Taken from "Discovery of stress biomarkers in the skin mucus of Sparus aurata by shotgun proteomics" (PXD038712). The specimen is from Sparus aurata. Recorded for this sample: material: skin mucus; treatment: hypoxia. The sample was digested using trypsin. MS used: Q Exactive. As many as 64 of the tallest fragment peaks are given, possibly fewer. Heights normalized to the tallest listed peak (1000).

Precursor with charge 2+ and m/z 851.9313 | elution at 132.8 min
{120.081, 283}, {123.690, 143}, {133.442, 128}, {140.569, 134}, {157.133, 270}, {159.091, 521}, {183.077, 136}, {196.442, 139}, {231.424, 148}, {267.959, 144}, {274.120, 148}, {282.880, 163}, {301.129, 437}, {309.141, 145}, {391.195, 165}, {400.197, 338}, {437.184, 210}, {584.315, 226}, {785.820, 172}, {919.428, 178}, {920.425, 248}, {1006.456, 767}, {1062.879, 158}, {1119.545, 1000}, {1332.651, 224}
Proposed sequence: AIWNVISWENVSER, probability 0.90
Monoisotopic mass: 1701.8475 Da; Error: +0.3 ppm; Share of listed intensity explained: 65%; Bond coverage: 5 of 13; Precursor neutral mass: 1701.848 Da; Stretches of unproven order: A1-W3, N4-V5, W8-V11, S12-R14
Identified fragments: 157.133 a2, 159.091 Imm-W, 274.120 internal SW, 301.129 internal WN, 391.195 y3, 400.197 internal WNV, 584.315 b5, 919.428 y7, 1006.456 y8, 1119.545 y9, 1332.651 y11